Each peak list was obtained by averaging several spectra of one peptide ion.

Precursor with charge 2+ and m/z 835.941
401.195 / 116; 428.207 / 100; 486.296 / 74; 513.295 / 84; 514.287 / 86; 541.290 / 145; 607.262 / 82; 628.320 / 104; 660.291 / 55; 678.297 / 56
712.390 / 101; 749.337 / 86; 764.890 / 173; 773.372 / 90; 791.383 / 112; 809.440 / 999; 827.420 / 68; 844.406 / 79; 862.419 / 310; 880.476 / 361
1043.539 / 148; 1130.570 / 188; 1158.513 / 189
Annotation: y4 (486.296) | y6 +PE (712.390) | y7 +P (809.440) | y8 +A (880.476) | y9 +Y (1043.539) | y10 +S (1130.570) | y14^2 (764.890) | b5 (428.207) | b6 +L (541.290) | b7 +S (628.320) | b8 +Y (791.383) | b9 +A (862.419) | b8-H2O (773.372) | b9-H2O (844.406) | a6 (513.295) | precursor-NH3^2 (827.420)
Peptide candidates:
* AALN(deam)GLSYAPPETPLR (0.99)
Calculated monoisotopic mass: 1669.8675 Da
Cleavages seen: 8 of 15

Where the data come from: Source species: Zea mays. MS2 fragmentation method: CID.